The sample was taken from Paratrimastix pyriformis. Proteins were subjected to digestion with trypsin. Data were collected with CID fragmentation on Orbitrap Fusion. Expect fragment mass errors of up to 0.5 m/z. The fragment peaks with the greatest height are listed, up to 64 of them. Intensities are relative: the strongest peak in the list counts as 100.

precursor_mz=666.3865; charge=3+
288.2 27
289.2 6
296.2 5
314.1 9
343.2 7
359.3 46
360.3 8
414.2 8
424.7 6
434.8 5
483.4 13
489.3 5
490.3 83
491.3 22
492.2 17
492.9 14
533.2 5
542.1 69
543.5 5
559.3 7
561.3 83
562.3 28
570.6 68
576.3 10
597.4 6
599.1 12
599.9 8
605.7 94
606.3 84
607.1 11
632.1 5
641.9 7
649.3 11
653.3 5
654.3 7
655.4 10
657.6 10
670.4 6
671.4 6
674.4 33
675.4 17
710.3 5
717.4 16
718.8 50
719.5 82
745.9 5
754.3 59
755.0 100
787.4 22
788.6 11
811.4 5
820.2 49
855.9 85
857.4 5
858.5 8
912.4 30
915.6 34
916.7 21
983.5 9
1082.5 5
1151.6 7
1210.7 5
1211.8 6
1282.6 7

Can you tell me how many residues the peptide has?
17 residues long.

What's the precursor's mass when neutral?
Subtract 1.00728 from the m/z and multiply the result by 3: 1996.138 Da.

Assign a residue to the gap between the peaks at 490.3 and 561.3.
It works out to 71.0, which fits alanine (A) (residue mass 71.0).

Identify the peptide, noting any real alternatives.
[TMT6plex]-LAQQPTDVGALLAMALR
ID confidence: 99%
Lower-ranked matches: none in contention

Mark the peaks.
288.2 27 y2
289.2 6 ?
296.2 5 ?
314.1 9 ?
343.2 7 b1
359.3 46 y3
360.3 8 y3+i
414.2 8 b2
424.7 6 ?
434.8 5 ?
483.4 13 ?
489.3 5 ?
490.3 83 y4
491.3 22 y4+i
492.2 17 ?
492.9 14 ?
533.2 5 ?
542.1 69 b8²⁺
543.5 5 ?
559.3 7 ?
561.3 83 y5
562.3 28 y5+i
570.6 68 b9²⁺
576.3 10 ?
597.4 6 ?
599.1 12 ?
599.9 8 ?
605.7 94 b10²⁺
606.3 84 ?
607.1 11 ?
632.1 5 ?
641.9 7 ?
649.3 11 ?
653.3 5 ?
654.3 7 ?
655.4 10 y13-H2O²⁺
657.6 10 ?
670.4 6 b4
671.4 6 ?
674.4 33 y6
675.4 17 y6+i
710.3 5 ?
717.4 16 ?
718.8 50 b12²⁺
719.5 82 ?
745.9 5 ?
754.3 59 b13²⁺
755.0 100 ?
787.4 22 y7
788.6 11 y7+i
811.4 5 ?
820.2 49 b14²⁺
855.9 85 b15²⁺
857.4 5 ?
858.5 8 y8
912.4 30 b16²⁺
915.6 34 y9
916.7 21 y9+i
983.5 9 b7
1082.5 5 b8
1151.6 7 ?
1210.7 5 b10
1211.8 6 ?
1282.6 7 ?

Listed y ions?
y2, y3, y4, y5, y6, y7, y8 and y9.